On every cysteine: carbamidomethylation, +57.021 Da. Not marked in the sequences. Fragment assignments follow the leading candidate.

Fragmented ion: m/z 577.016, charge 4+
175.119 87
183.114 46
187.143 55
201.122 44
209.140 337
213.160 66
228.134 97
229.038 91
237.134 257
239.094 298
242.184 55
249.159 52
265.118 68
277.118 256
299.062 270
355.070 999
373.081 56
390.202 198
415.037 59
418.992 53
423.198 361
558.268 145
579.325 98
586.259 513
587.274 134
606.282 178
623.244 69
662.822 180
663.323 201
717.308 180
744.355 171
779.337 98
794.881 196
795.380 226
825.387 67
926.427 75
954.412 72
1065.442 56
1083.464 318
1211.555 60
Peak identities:
y6	825.387
y7	954.412
y8	1083.464
y9	1211.555
y9^2	606.282
y10^2	662.822
y11^2	744.355
y12^2	794.881
b2	237.134
b4	423.198
b5	586.259
b6	717.308
y8-H2O	1065.442
a2	209.140
a5	558.268
internal TY	265.118
y10^2 M+1	663.323
y12^2 M+1	795.380
Proposed peptides:
- HVADYMTYLKEEDEDRYK (almost certain)
Modified residues: none
Calculated mass: 2304.0369 Da
Share of listed intensity explained: 52%
Bond coverage: 10 of 17
Taxon: Caenorhabditis elegans
Residues the ladder does not order: H1-V2, A3-D4, D13-K18

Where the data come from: Taxon: Caenorhabditis elegans. Recorded for this sample: material: whole animals, neuronal proteins labelled by TurboID; genotype: pan-neuronal pkc-1(A160E) gain of function; pan-neuronal TurboID; time: young adult; extract: streptavidin-enriched proteins, total peptides. Protease: trypsin. Peptides were fragmented with HCD and the spectra were recorded on Q Exactive HF.